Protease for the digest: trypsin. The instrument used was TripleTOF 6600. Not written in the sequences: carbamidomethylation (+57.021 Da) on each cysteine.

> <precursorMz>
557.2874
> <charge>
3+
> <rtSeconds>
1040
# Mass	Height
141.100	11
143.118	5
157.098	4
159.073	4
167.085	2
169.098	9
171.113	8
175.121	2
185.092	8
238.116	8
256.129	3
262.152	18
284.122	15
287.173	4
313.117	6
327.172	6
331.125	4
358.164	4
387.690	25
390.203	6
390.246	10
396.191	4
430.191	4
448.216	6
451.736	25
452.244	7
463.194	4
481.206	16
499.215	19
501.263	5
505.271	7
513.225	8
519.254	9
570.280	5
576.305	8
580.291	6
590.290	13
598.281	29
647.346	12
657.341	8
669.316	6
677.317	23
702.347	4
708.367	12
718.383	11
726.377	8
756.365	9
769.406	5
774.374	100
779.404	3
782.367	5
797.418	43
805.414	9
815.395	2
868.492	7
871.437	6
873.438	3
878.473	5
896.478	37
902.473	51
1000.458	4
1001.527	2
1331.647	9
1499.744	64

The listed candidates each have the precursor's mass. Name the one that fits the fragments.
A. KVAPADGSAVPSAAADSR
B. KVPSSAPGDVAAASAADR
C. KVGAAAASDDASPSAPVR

KVAPADGSAVPSAAADSR, option A. Matched b and y ions: 14 for A, 5 for B and 1 for C.

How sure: 99%
Peak annotations: {"175.12": "y1", "262.15": "y2", "448.22": "y4", "519.25": "y5", "590.29": "y6", "677.32": "y7", "774.37": "y8", "387.69": "y8^2+", "873.44": "y9", "726.38": "b8", "797.42": "b9", "896.48": "b10", "576.31": "b13^2+", "647.35": "b15^2+", "756.37": "y8-H2O", "141.10": "b3-H2O^2+", "708.37": "b8-H2O", "779.40": "b9-H2O", "390.20": "b9-H2O^2+", "878.47": "b10-H2O", "868.49": "a10", "143.12": "int. VA-CO", "157.10": "int. PS-CO", "169.10": "int. AP", "171.11": "int. VA", "185.09": "int. PS", "256.13": "int. PSA", "284.12": "int. PAD", "331.13": "int. ADGS", "499.22": "int. PADGSA"}